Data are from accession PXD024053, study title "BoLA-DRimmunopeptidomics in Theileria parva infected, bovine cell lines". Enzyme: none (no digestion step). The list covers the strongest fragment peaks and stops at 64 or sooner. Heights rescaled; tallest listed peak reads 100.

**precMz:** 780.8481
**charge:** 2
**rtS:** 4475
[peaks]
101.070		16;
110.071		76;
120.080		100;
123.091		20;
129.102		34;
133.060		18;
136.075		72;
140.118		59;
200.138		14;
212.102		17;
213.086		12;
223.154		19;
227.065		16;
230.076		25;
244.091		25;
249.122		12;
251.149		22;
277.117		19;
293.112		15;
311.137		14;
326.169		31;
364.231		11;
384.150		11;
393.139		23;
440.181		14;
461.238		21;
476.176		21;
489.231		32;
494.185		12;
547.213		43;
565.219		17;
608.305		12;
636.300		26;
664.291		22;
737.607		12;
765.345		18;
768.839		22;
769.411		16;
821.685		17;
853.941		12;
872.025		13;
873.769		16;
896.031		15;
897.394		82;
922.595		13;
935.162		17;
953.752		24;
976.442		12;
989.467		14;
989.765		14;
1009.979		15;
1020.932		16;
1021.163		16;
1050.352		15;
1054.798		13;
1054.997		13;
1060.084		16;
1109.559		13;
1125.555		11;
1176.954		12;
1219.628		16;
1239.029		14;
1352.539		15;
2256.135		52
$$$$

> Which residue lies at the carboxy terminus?
Asparagine (N)

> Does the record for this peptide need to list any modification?
None.

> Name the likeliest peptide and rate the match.
NDYTAVPDLYFEN, probability 99%

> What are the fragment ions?
| m/z | ion |
|---|---|
| 133.060 | y1 |
| 897.394 | y7 |
| 230.076 | b2 |
| 393.139 | b3 |
| 494.185 | b4 |
| 565.219 | b5 |
| 664.291 | b6 |
| 244.091 | y2-H2O |
| 476.176 | b4-H2O |
| 547.213 | b5-H2O |
| 636.300 | a6 |
| 326.169 | internal-PDL |
| 440.181 | internal-YFE |
| 489.231 | internal-PDLY |
| 765.345 | internal-PDLYFE |
| 120.080 | imm(F) |
| 136.075 | imm(Y) |